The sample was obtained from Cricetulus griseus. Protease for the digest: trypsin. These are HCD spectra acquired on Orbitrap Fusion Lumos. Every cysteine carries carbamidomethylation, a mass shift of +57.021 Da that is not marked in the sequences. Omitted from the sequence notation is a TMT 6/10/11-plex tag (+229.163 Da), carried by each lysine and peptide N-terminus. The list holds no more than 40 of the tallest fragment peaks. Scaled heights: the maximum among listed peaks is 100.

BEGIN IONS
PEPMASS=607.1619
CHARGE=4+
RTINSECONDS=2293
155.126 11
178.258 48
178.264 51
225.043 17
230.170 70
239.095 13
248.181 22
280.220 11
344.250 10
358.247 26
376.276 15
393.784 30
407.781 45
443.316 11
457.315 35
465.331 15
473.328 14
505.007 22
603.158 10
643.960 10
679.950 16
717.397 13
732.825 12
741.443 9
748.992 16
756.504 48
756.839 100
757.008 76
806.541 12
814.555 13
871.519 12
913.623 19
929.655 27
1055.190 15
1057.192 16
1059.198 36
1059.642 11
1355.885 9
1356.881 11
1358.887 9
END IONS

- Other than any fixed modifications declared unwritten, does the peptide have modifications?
  The answer is no.

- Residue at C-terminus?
  Lysine (K)

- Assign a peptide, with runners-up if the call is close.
  KQVVPEKPVKK
Est. probability: 99%

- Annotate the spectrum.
  - y7²⁺, 757.008
- whole tag, 230.170
- b3²⁺, 407.781
- b4²⁺, 457.315
- y4, 929.655
- b2²⁺, 358.247
- y7³⁺, 505.007
- b4, 913.623
- b7²⁺, 748.992
- y1, 376.276
- y4²⁺, 465.331
- b3, 814.555
- y8²⁺, 806.541
- y5²⁺, 643.960

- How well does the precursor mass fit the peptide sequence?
  Error in ppm: +0.6 (calculated m/z 607.1615).

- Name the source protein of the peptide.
  Activated RNA polymerase II transcriptional coactivator p15 (Sub1, A0A8C2LFM7), residues 29 to 39.

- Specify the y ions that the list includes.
  y1, y4, y5, y7 and y8.

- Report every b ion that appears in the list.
  b2, b3, b4 and b7.